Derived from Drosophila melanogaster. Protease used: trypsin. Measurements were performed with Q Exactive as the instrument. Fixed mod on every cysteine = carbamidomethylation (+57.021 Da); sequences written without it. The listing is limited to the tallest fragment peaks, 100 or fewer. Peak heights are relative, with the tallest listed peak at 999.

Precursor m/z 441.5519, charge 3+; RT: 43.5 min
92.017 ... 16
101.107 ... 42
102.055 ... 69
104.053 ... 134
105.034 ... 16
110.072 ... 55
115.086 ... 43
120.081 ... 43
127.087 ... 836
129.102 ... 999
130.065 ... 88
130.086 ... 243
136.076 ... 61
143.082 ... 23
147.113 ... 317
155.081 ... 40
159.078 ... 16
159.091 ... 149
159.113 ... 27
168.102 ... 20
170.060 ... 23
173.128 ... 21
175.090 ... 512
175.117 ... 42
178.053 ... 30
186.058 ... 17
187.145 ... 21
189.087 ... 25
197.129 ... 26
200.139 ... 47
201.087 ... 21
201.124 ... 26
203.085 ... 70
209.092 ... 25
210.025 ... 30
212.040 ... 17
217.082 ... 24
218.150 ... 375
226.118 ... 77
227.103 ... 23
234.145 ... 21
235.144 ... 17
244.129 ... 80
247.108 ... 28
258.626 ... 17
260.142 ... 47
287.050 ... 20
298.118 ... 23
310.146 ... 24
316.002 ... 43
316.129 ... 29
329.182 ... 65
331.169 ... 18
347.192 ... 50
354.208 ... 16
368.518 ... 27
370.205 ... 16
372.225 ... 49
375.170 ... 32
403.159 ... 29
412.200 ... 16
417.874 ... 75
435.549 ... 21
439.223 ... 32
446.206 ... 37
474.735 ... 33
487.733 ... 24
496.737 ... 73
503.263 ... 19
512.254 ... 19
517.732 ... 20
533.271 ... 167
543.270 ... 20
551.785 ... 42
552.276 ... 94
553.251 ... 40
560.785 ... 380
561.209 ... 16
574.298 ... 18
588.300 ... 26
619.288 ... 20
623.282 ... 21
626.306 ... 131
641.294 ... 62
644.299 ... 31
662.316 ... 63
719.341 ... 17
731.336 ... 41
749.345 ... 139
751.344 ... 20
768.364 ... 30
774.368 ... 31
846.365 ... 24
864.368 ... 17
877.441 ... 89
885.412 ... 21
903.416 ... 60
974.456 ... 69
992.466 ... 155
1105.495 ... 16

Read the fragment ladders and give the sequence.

Precursor record: m/z 441.5519 | charge 3+ | neutral mass 1321.634 Da.

y series from the C-terminal end, starting value H2O + H+ (19.018):
y1 147.113: +128.095 = K
y2 218.150: +71.037 = A
y3 347.192: +129.042 = E
y4 533.271: +186.079 = W
y5 662.316: +129.045 = E
y6 749.345: +87.029 = S
y7 877.441: +128.096 = K
y8 992.466: +115.025 = D
Gap between the last y ion and the whole peptide (MH+): 330.18 = a gap that this step does not resolve

Reading the b ions from the N-terminus, with a proton (1.007) as the start:
b2 203.085: +202.078 = perhaps A + M, or D + S, or T + T (order unknown)
b4 446.206: +243.121 = perhaps D + K, or R + S (order unknown)
b5 574.298: +128.092 = K
b? 1105.495: +531.197 = a gap that this step does not resolve
The last b ion falls 199.14 short of MH+ minus water, which corresponds to perhaps A + K (order unknown)

From b 203.085, y 992.466 and the neutral mass: 128.10 = K

Combined: (202.078 Da)KDKSEWEAK. These steps give only the mass of each gap.

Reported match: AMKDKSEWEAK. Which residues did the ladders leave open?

Gap 202.078 -> AM (202.078)
The peptide's calculated mass is 1321.634 Da.

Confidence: 99%
Marked peaks: 101.107 -> Imm-K; 102.055 -> Imm-E; 104.053 -> Imm-M; 129.102 -> y1-H2O; 130.086 -> y1-NH3; 147.113 -> y1; 159.091 -> Imm-W; 175.090 -> a2; 189.087 -> internal SE-CO; 200.139 -> y2-H2O; 201.087 -> internal EA; 201.124 -> y2-NH3; 203.085 -> b2; 217.082 -> internal SE; 218.150 -> y2; 244.129 -> internal KD; 258.626 -> y4-NH3++; 260.142 -> internal MK; 298.118 -> internal EW-H2O; 316.129 -> internal EW; 329.182 -> y3-H2O; 331.169 -> b6++; 347.192 -> y3; 372.225 -> internal KDK; 375.170 -> internal MKD; 403.159 -> internal SEW; 417.874 -> y10+++; 435.549 -> p-H2O+++; 439.223 -> y7++; 446.206 -> b4; 487.733 -> y8-H2O++; 496.737 -> y8++; 503.263 -> internal MKDK; 533.271 -> y4; 551.785 -> y9-H2O++; 552.276 -> y9-NH3++; 553.251 -> b9++; 560.785 -> y9++; 574.298 -> b5; 626.306 -> y10++; 662.316 -> y5; 731.336 -> y6-H2O; 749.345 -> y6; 877.441 -> y7; 974.456 -> y8-H2O; 992.466 -> y8; 1105.495 -> b9